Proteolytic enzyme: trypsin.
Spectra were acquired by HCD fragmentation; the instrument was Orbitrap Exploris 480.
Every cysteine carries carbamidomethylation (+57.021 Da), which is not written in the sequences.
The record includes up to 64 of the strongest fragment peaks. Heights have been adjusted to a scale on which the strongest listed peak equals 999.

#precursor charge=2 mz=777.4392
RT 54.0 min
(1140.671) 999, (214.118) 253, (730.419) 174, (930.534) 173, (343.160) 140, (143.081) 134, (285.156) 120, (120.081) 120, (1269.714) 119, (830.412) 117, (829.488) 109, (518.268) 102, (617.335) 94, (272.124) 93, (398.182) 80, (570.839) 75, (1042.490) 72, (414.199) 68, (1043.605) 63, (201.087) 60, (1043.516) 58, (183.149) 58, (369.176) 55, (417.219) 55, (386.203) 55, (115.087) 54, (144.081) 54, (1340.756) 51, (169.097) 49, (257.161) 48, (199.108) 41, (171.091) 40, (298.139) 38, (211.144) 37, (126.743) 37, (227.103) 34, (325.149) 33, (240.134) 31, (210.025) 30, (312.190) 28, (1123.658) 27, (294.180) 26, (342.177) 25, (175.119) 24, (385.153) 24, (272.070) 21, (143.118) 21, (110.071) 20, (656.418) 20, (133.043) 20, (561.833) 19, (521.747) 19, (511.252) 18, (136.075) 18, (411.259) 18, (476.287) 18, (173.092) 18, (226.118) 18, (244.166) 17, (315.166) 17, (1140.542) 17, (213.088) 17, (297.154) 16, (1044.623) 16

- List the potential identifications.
  AAAAEPLTVLVTGAGGR (99%)

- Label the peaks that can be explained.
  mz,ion
175.12,y1+
417.22,y5+
518.27,y6+
617.34,y7+
730.42,y8+
829.49,y9+
930.53,y10+
1140.67,y12+
570.84,y12++
1269.71,y13+
1340.76,y14+
143.08,b2+
214.12,b3+
285.16,b4+
414.20,b5+
511.25,b6+
561.83,y12-H2O++
115.09,a2+
257.16,a4+
386.20,a5+
173.09,internal-AE-CO
183.15,internal-PL-CO
199.11,internal-EP-CO
201.09,internal-AE
211.14,internal-PL
227.10,internal-EP
272.12,internal-AAE
294.18,internal-PLT-H2O
298.14,internal-AEP
312.19,internal-PLT
343.16,internal-AAAE
369.18,internal-AAEP
411.26,internal-PLTV

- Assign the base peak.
  The peak at m/z 1140.671 comes from y12+, that is, the last 12 residues (PLTVLVTGAGGR), charge 1+.

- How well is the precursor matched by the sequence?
  The calculated m/z equals 777.4359; accordingly, the error equals +4.2 ppm.

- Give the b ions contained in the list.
  b2, b3, b4, b5 and b6.

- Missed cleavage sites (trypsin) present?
  None present.